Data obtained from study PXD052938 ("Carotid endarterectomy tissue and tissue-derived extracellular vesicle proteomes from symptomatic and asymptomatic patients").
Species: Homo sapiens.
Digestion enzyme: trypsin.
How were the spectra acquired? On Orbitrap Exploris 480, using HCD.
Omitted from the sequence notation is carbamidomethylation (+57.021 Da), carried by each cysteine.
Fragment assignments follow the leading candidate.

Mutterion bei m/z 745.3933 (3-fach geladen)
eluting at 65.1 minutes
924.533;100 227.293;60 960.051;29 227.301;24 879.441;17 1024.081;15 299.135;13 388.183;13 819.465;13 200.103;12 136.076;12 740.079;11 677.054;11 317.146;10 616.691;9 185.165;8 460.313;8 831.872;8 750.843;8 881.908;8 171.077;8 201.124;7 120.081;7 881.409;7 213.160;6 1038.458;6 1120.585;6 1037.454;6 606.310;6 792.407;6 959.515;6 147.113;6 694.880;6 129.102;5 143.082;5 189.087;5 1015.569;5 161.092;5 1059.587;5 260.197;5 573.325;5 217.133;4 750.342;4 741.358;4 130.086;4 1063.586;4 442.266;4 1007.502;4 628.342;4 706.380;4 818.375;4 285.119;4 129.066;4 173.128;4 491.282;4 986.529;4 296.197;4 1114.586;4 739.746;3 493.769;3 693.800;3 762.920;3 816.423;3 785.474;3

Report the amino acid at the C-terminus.
Residue: lysine (K).

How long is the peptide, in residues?
It contains 21 residues.

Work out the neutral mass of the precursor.
A neutral mass of 2233.158 Da follows from (m/z − 1.00728) × 3.

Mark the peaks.
mz,ion
147.113,y1 +K
491.282,y5
606.310,y6 +D
792.407,y8 +SV
879.441,y9 +S
1007.502,y10 +Q
1120.585,y11 +L
201.124,b2 +VT
442.266,b4 +LQ
816.423,b7 +PYN
986.529,b9 +VA
1114.586,b10 +Q
129.102,y1-H2O
130.086,y1-NH3
296.197,b3-H2O
173.128,a2
136.076,Y immonium

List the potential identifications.
VTLQPYNVAQLQSSVDLSGSK
How sure: 99%
Further peaks fit a co-eluting peptide: STQAPLIIRPDSGNPLDTVLK/3 at m/z 745.75, with b2 189.087, y2 260.197, b3 317.146, b4 388.183, y4 460.313, y7 785.474